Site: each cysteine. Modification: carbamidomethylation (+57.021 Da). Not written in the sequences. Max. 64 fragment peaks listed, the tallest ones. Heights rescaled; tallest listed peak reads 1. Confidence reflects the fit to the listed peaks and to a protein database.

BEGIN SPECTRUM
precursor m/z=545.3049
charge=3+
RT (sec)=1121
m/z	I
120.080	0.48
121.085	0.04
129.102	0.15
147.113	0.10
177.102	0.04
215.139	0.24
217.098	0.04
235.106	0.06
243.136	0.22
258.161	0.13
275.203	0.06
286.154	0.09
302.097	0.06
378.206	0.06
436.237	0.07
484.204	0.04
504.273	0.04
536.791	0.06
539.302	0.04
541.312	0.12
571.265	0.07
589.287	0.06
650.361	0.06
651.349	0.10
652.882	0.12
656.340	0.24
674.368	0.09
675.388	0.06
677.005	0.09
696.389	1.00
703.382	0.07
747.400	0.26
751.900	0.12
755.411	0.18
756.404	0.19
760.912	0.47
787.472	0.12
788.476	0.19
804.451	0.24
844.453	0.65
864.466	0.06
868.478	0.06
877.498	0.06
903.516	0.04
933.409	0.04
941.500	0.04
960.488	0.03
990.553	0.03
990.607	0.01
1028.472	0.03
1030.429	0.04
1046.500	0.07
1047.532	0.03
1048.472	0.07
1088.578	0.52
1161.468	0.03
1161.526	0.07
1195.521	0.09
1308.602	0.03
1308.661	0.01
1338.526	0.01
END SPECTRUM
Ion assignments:
m/z 129.102: y1-H2O
m/z 147.113: y1
m/z 215.139: a2
m/z 243.136: b2
m/z 436.237: y4
m/z 539.302: prec-H2O³⁺
m/z 652.882: y12²⁺
m/z 696.389: y13²⁺
m/z 751.900: y14-H2O²⁺
m/z 760.912: y14²⁺
m/z 868.478: b8-NH3
m/z 877.498: y8
Best candidate: IESVSQLKDVVSTTK (prob. 0.90)
Mods: none; Formula: C70H124N18O26; Mass error: -0.3 ppm; Matched intensity: 33%; Bonds covered: 6 of 14; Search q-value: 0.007; Neutral mass: 1632.893 Da

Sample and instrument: Sample details: organism: Schwanniomyces etchellsii; strain: CECT 11406; material: yeast cells. Proteins were proteolysed with trypsin. Measured on TripleTOF 6600+.